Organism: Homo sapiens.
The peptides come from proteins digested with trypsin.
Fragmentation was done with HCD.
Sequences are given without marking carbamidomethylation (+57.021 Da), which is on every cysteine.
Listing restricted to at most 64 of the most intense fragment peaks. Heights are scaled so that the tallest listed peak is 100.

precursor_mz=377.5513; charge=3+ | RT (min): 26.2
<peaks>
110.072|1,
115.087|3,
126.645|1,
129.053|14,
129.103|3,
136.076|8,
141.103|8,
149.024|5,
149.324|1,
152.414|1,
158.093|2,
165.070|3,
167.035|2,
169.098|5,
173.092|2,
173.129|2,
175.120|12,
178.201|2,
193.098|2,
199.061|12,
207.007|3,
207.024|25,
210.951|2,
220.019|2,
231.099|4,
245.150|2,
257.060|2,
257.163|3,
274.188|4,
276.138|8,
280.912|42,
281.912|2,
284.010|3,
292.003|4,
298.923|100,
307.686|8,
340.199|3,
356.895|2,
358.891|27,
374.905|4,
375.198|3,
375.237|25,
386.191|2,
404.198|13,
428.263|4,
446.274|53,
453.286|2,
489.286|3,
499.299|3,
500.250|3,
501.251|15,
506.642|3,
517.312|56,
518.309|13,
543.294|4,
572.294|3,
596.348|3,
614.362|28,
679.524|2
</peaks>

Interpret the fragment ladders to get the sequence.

Precursor at m/z 377.5513 and 3+, hence neutral mass 1129.632 Da.

We read the y series from the C-terminus, starting from water plus a proton (19.018):
y1 175.120: +156.102 = R
y2 274.188: +99.068 = V
y3 375.237: +101.049 = T
y4 446.274: +71.037 = A
y5 517.312: +71.038 = A
y6 614.362: +97.050 = P
Beyond the last y ion, up to the whole peptide (MH+): 516.28 = an unassigned stretch

Start at 1.007 (a proton) and follow the b series from the N-terminus:
b2 276.138: +275.131 = maybe F + Q, or K + M(+15.99); order not shown
b3 404.198: +128.060 = Q

b 404.198 plus y 614.362 differs from the neutral mass plus two protons by 113.09 = L/I

Together the steps give [gap 275.131]QLPAATVR, with each open stretch written as its mass. L = Leu or Ile.

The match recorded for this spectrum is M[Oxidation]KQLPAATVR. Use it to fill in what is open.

Gap 275.131 -> M[Oxidation]K (275.130)
The peptide's calculated mass is 1129.628 Da.

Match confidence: 99%
Fragment ions: 517.312 -> y(5), 446.274 -> y(4), 614.362 -> y(6), 375.237 -> y(3), 404.198 -> b(3), 175.120 -> y(1), 307.686 -> y(6)²⁺, 276.138 -> b(2), 274.188 -> y(2), 428.263 -> y(8)²⁺, 257.163 -> y(2)-NH3, 596.348 -> y(6)-H2O, 499.299 -> y(5)-H2O, 340.199 -> b(3)-CH4SO, 386.191 -> b(3)-H2O, 453.286 -> b(4)-CH4SO, 158.093 -> y(1)-NH3